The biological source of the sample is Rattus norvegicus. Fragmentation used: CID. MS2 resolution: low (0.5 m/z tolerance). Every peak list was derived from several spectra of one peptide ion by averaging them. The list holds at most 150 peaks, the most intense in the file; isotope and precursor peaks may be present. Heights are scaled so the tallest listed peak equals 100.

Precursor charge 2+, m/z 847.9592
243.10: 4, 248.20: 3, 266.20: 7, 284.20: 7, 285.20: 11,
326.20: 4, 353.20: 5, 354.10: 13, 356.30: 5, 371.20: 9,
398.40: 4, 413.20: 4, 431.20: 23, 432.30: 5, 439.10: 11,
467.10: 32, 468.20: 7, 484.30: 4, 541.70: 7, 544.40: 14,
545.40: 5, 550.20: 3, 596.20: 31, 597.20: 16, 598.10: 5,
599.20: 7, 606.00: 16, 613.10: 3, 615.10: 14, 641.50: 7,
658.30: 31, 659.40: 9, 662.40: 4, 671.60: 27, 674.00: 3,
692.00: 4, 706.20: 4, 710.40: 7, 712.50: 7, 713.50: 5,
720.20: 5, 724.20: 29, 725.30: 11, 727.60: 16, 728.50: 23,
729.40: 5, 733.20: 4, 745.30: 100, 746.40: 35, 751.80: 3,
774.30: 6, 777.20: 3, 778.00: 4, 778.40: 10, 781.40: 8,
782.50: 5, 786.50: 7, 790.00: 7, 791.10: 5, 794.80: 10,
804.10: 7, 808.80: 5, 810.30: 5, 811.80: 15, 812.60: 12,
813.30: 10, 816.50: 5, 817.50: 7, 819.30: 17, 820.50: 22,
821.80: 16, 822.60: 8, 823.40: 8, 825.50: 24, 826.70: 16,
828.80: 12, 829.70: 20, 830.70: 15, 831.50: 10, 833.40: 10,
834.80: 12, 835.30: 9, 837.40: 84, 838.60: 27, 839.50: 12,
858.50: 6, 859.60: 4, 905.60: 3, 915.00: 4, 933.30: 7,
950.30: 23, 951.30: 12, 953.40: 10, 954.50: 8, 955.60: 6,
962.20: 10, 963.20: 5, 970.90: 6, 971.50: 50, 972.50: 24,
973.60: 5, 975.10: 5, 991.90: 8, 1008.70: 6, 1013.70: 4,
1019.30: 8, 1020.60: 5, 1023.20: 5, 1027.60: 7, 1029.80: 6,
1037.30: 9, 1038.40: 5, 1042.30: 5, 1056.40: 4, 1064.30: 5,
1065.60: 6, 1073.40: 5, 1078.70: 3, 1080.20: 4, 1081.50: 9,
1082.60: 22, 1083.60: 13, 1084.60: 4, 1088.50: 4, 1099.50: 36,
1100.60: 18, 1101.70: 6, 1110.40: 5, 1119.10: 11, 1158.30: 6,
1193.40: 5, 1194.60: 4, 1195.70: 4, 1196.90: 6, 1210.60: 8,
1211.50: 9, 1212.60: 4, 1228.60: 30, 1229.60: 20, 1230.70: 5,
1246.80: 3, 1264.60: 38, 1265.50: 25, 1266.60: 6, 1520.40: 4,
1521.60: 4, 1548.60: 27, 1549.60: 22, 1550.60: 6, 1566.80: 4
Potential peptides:
* Q[-17.0265]EIIEQLLSNIFHK (99%)
Chemical formula: C78H123N19O23; Intensity explained: 49%; Order taken from the database: Q1-I3, N10-I11
Assigned peaks: {"745.30": "y6", "837.40": "b7", "971.50": "y8", "1264.60": "b11", "1099.50": "y9", "746.40": "y6 iso1", "467.10": "b4", "596.20": "b5", "658.30": "y5", "1228.60": "y10", "724.20": "b6", "1548.60": "b13", "838.60": "b7 iso1", "1265.50": "b11 iso1", "972.50": "y8 iso1", "431.20": "y3", "950.30": "b8", "1549.60": "b13 iso1", "1229.60": "y10 iso1", "1100.60": "y9 iso1", "819.30": "b7-H2O", "597.20": "b5 iso1", "354.10": "b3", "951.30": "b8 iso1", "439.10": "a4", "725.30": "b6 iso1", "659.40": "y5 iso1", "1081.50": "y9-H2O", "1210.60": "y10-H2O", "284.20": "y2", "468.20": "b4 iso1", "432.30": "y3 iso1", "706.20": "b6-H2O", "413.20": "y3-H2O", "1566.80": "y13-NH3"}